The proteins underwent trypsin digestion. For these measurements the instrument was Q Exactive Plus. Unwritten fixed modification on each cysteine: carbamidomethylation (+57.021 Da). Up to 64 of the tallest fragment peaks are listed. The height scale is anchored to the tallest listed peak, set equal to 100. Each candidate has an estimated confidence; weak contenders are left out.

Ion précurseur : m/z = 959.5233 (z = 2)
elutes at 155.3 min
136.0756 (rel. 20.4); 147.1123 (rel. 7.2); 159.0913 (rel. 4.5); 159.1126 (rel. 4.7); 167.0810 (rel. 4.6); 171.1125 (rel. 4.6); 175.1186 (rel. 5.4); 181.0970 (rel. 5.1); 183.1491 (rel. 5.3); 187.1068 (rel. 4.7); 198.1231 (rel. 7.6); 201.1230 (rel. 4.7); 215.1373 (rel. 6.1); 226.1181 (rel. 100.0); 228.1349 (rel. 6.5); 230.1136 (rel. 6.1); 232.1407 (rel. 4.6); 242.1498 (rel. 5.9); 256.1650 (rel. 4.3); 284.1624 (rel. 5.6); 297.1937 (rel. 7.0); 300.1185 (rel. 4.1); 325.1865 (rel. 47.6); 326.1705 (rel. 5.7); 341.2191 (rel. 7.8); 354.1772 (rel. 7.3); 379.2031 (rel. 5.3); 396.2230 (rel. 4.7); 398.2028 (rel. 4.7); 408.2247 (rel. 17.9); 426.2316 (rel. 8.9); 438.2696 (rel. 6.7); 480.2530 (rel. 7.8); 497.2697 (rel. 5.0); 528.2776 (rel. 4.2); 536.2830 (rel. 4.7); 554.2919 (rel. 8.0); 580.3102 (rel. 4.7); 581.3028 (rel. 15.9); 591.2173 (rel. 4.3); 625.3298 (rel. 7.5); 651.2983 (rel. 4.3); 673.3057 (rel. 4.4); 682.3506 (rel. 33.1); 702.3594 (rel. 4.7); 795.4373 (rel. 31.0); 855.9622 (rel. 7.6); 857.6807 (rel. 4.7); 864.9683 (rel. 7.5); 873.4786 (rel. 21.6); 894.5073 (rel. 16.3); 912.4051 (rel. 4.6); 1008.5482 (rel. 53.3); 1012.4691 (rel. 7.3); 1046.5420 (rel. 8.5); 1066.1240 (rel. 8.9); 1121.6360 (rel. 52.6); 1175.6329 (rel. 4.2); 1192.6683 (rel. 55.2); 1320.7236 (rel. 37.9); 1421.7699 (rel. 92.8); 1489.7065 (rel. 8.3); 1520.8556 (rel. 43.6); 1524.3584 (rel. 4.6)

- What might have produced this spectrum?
  ATPQVTQALNVLTTTFGR
Confidence: 99%

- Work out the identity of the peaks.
  PQ internal at 226.1181 | y13 at 1421.7699 | y11 at 1192.6683 | y9 at 1008.5482 | y10 at 1121.6360 | PQV internal at 325.1865 | y14 at 1520.8556 | y12 at 1320.7236 | y6 at 682.3506 | y7 at 795.4373 | y16²⁺ at 873.4786 | y8 at 894.5073 | y5 at 581.3028 | TPQV internal at 426.2316 | PQVTQ internal at 554.2919 | y4 at 480.2530 | PQ-CO internal at 198.1231 | PQVTQA internal at 625.3298 | y16-NH3²⁺ at 864.9683 | QV internal at 228.1349 | TQ internal at 230.1136 | LT internal at 215.1373 | a3 at 242.1498 | y1 at 175.1186 | y3 at 379.2031 | b5 at 497.2697 | b6-H2O at 580.3102 | VT internal at 201.1230 | b4 at 398.2028 | y2 at 232.1407 | y11-NH3 at 1175.6329

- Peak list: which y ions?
  y1, y2, y3, y4, y5, y6, y7, y8, y9, y10, y11, y12, y13, y14 and y16.

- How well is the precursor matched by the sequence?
  That is an error of 0.0 ppm, since the calculated m/z is 959.5233.

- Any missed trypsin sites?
  No missed cleavages.